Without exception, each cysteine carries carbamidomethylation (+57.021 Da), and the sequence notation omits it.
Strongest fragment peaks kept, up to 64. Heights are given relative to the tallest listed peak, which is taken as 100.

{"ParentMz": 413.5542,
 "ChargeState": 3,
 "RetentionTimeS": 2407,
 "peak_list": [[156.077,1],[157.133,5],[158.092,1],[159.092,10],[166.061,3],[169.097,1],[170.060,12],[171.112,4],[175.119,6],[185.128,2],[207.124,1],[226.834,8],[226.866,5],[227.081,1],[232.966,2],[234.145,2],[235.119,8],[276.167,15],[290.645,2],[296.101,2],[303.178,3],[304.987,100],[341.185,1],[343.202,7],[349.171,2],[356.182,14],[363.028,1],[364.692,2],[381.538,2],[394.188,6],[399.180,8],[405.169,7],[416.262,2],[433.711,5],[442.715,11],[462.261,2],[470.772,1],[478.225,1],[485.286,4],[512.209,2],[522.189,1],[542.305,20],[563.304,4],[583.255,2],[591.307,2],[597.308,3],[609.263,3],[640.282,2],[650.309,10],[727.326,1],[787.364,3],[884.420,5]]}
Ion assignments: y1 175.119, y2 276.167, y6 650.309, y7 787.364, y7^2+ 394.188, y8 884.420, y8^2+ 442.715, b2 171.112, y1-NH3 158.092, y8-H2O^2+ 433.711, int(PHGTTD) 609.263
ID: GIAIPHGTTDTR, 99%
Theoretical neutral mass: 1237.6415 Da; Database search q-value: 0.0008; Species: Escherichia coli; Residues whose order the peaks leave open: G1-I2, A3-I4, G7-D10

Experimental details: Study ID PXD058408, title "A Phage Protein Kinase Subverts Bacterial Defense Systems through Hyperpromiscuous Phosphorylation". Sample: Escherichia coli. Sample details: material: cells. Proteins were subjected to digestion with trypsin. Which fragmentation method? HCD.